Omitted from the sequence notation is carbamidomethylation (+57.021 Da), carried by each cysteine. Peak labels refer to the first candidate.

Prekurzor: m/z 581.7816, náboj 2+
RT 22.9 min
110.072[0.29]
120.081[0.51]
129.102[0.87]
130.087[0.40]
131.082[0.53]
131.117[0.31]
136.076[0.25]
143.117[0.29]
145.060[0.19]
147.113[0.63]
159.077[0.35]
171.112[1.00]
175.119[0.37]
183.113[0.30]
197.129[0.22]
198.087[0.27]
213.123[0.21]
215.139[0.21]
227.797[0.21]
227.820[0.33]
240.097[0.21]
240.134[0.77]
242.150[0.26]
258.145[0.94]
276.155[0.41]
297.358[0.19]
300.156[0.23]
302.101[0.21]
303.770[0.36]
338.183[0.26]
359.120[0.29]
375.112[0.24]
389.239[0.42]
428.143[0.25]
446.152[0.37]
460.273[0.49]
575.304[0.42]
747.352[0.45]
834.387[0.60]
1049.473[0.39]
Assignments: 147.113 is y1; 276.155 is y2; 389.239 is y3; 460.273 is y4; 575.304 is y5; 747.352 is y7; 834.387 is y8; 1049.473 is y11; 171.112 is b2; 258.145 is b3; 129.102 is y1-H2O; 130.087 is y1-NH3; 240.134 is b3-H2O; 143.117 is a2; 131.082 is int. SA-CO; 145.060 is int. GS; 159.077 is int. SA; 300.156 is int. DAL; 302.101 is int. DDA; 359.120 is int. GDDA; 375.112 is int. SGDD
Match: IGSASGDDALEK (99%)
Modified residues: none | Monoisotopic mass: 1161.5513 Da | Precursor mass error: -2.3 ppm | Matched intensity: 65% | Bond coverage: 10 of 11 | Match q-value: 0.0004 | Source protein: Phosphoserine aminotransferase (Psat, Q9VAN0) | Position in protein: 301-312

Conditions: Origin (species): Drosophila melanogaster. Sample conditions: extract: affinity pull-down. The digestion used trypsin. The instrument in this experiment was Q Exactive; ions were fragmented by HCD.